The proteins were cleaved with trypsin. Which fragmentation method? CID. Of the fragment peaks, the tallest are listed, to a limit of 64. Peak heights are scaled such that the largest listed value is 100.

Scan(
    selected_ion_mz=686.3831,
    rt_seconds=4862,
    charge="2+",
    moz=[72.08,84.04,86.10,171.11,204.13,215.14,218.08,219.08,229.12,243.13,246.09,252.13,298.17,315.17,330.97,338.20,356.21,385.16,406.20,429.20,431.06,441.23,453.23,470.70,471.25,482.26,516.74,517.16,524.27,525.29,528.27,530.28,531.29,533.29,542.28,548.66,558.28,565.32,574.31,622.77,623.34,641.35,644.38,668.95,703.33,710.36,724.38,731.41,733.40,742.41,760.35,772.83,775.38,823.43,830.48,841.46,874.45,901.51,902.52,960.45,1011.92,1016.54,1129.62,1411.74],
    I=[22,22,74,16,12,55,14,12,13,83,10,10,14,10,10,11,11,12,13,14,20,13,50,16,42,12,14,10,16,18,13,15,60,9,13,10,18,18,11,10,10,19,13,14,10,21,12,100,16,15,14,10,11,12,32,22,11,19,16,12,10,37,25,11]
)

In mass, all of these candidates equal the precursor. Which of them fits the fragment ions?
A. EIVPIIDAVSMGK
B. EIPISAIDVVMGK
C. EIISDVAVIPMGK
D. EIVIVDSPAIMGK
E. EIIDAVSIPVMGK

Candidate E, EIIDAVSIPVMGK. Series b and y, matched ions: 4 for A, 4 for B, 8 for C, 4 for D and 15 for E.

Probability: 99%
Fragment matches: {"731.41": "y7", "243.13": "b2", "86.10": "immonium L/I", "531.29": "y5", "215.14": "a2", "453.23": "b4-H2O", "471.25": "b4", "1016.54": "y10", "830.48": "y8", "1129.62": "y11", "84.04": "immonium E-H2O", "72.08": "immonium V", "841.46": "b8", "710.36": "b7-H2O", "901.51": "y9", "641.35": "b6", "565.32": "y11²⁺", "524.27": "b5-H2O", "644.38": "y6", "542.28": "b5", "204.13": "y2", "356.21": "b3", "338.20": "b3-H2O", "623.34": "b6-H2O"}